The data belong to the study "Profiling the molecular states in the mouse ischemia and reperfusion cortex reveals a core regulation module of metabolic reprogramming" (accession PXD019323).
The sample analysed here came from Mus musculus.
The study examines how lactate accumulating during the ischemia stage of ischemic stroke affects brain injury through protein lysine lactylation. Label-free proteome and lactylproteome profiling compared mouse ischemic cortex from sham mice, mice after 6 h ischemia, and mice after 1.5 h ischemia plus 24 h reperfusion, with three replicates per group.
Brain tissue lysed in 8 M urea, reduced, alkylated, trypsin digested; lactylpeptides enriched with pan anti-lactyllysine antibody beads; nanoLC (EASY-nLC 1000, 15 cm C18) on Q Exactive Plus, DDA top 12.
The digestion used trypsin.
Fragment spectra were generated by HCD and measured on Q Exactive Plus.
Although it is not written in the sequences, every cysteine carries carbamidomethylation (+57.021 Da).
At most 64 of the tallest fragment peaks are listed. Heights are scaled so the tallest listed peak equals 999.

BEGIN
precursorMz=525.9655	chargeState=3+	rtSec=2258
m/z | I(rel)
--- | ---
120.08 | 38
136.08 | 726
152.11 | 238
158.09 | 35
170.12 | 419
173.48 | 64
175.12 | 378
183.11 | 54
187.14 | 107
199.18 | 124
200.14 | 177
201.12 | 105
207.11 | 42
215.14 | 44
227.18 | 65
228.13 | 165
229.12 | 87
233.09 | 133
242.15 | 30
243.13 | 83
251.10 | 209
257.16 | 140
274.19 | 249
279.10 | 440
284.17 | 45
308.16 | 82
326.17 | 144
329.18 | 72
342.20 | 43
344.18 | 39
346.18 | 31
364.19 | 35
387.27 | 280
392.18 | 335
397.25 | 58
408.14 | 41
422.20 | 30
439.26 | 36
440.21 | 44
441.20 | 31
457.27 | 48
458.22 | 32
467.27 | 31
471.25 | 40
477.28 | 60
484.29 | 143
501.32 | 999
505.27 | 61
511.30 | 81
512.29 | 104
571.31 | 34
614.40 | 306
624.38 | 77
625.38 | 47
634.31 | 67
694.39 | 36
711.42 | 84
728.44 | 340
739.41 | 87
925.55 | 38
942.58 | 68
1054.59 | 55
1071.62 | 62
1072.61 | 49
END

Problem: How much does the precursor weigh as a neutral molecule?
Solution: With 1.00728 as the proton mass, (m/z − 1.00728) × 3 = 1574.875 Da.

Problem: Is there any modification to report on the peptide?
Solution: Reportable modification: yes; hydroxyisobutyrylation on K6.

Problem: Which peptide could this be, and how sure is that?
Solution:
1. YDLLEK[hydroxyisobutyryl]NINIVR | 90%

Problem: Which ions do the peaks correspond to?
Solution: 136.08 is imm Y, 158.09 is y1-NH3, 175.12 is y1, 199.18 is int LL-CO, 200.14 is int NI-CO, 201.12 is int DL-CO, 215.14 is int LE-CO, 227.18 is int LL, 228.13 is int NI, 229.12 is int DL, 243.13 is int LE, 251.10 is a2, 257.16 is y2-NH3, 274.19 is y2, 279.10 is b2, 326.17 is int EK[hydroxyisobutyryl]-H2O, 329.18 is int K[hydroxyisobutyryl]N, 342.20 is int DLL, 344.18 is int EK[hydroxyisobutyryl], 364.19 is a3, 387.27 is y3, 392.18 is b3, 439.26 is int LEK[hydroxyisobutyryl]-H2O, 440.21 is int EK[hydroxyisobutyryl]N-H2O, 457.27 is int LEK[hydroxyisobutyryl], 458.22 is int EK[hydroxyisobutyryl]N, 471.25 is int DLLE, 477.28 is a4, 484.29 is y4-NH3, 501.32 is y4, 505.27 is b4, 571.31 is int LEK[hydroxyisobutyryl]N, 614.40 is y5, 634.31 is b5, 711.42 is y6-NH3, 728.44 is y6, 925.55 is y7-NH3, 942.58 is y7, 1054.59 is y8-NH3, 1071.62 is y8

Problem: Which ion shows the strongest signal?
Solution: The ion at m/z 501.32 is y4, corresponding to the last 4 residues (NIVR), charge 1+.

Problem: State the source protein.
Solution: Aconitate hydratase, mitochondrial (Aco2, Q99KI0), residues 45 to 56.

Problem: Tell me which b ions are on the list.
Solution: b2, b3, b4 and b5.

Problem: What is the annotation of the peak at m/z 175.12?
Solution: For m/z 175.12, the assignment is y1: the last residue (R), charge 1+.